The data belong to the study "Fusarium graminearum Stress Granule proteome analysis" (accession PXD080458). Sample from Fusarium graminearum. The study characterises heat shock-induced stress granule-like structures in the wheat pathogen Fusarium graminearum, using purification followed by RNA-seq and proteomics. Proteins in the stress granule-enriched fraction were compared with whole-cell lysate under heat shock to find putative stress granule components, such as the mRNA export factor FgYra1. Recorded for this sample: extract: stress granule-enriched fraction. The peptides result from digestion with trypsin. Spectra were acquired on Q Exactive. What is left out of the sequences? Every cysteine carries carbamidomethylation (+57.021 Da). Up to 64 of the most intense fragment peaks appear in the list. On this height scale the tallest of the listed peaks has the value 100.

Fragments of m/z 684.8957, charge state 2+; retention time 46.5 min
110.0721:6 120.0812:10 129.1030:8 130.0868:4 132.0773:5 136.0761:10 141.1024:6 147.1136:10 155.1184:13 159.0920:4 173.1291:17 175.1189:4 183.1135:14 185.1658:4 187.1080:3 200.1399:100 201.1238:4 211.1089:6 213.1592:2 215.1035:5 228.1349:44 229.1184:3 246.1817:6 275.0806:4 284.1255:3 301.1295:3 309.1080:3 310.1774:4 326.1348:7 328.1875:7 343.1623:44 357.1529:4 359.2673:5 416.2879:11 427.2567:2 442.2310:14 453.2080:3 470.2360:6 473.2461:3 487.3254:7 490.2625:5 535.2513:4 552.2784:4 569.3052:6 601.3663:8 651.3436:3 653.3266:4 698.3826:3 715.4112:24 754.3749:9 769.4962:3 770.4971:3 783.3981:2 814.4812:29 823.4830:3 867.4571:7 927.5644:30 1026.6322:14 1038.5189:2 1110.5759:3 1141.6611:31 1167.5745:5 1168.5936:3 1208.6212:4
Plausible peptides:
1) NIDVLVNNAGLVK [99%]
Formula: C60H105N17O19
Explained intensity: 70%
Protein match: Oxidoreductase (FUG_LOCUS72739, A0A2H3GMR9)
Precursor neutral mass: 1367.777 Da
Residues the ladder does not order: N1-I2
Annotation: {"y1-H2O": 129.1030, "y1-NH3": 130.0868, "y1": 147.1136, "internal VL-CO": 185.1658, "internal DV-CO": 187.1080, "a2": 200.1399, "internal ID-CO": 201.1238, "b2-NH3": 211.1089, "internal VL": 213.1592, "internal DV": 215.1035, "b2": 228.1349, "internal ID": 229.1184, "y2": 246.1817, "b3-NH3": 326.1348, "internal IDV": 328.1875, "b3": 343.1623, "internal NNAG": 357.1529, "y3": 359.2673, "y4": 416.2879, "internal DVLV": 427.2567, "b4": 442.2310, "y5": 487.3254, "y6": 601.3663, "y7-NH3": 698.3826, "y7": 715.4112, "y8": 814.4812, "y9": 927.5644, "y10": 1026.6322, "y11": 1141.6611}